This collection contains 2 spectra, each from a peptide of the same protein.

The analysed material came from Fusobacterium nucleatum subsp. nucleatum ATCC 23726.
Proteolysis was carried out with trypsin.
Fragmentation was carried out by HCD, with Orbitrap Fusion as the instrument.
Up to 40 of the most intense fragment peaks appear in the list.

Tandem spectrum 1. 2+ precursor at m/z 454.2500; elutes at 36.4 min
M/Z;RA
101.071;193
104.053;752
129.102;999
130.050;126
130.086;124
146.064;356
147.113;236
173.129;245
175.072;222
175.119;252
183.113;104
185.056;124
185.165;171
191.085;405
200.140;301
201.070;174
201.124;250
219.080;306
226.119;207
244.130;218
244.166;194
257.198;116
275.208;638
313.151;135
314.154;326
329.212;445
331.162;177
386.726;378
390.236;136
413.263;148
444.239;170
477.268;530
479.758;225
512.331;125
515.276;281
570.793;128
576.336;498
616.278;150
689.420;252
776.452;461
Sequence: MSLVSDKK
Match probability: 0.99
Annotation:
- y1-H2O, 129.10
- immonium M, 104.05
- y2, 275.21
- y4, 477.27
- y5, 576.34
- y7, 776.45
- a2, 191.09
- b3-H2O, 314.15
- b2, 219.08
- y6, 689.42
- int SL, 201.12
- int SL-CO, 173.13
- y1, 147.11
- int DK, 244.13
- int SDK, 331.16
- b2-H2O, 201.07
- y3, 390.24
- int SDK-H2O, 313.15
- y1-NH3, 130.09
- y2-H2O, 257.20
- int SL-H2O, 183.11

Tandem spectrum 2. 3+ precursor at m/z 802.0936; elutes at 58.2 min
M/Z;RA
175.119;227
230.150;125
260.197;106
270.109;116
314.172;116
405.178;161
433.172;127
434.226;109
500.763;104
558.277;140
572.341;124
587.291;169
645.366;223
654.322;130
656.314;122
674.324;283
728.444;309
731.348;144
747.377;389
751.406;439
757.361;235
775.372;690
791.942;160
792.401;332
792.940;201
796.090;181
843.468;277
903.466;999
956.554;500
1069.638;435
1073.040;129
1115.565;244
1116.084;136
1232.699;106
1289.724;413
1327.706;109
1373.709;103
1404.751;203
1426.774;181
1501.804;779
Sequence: NRGGTTSTKPDGYLLDRPSQLK
Match probability: 0.98
Annotation:
- b9, 903.47
- y13, 1501.80
- b8, 775.37
- y8, 956.55
- y13++, 751.41
- y9, 1069.64
- y11, 1289.72
- a8, 747.38
- y6, 728.44
- b7, 674.32
- y7, 843.47
- b8-H2O, 757.36
- y11++, 645.37
- y12, 1404.75
- precursor-H2O+++, 796.09
- b6, 587.29
- b11++, 558.28
- b20++, 1073.04
- int PDGY, 433.17
- int TK, 230.15
- y5, 572.34
- b7-H2O, 656.31
- int PDG, 270.11
- y2, 260.20
- y10, 1232.70
- b10++, 500.76

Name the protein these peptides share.
Organic solvent tolerance protein OstA (HMPREF0397_0253, D5RAL8).

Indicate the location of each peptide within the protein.
MSLVSDKK (387-394), NRGGTTSTKPDGYLLDRPSQLK (1144-1165).

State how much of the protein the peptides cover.
They cover 3% of the protein, 30 of its 1168 residues.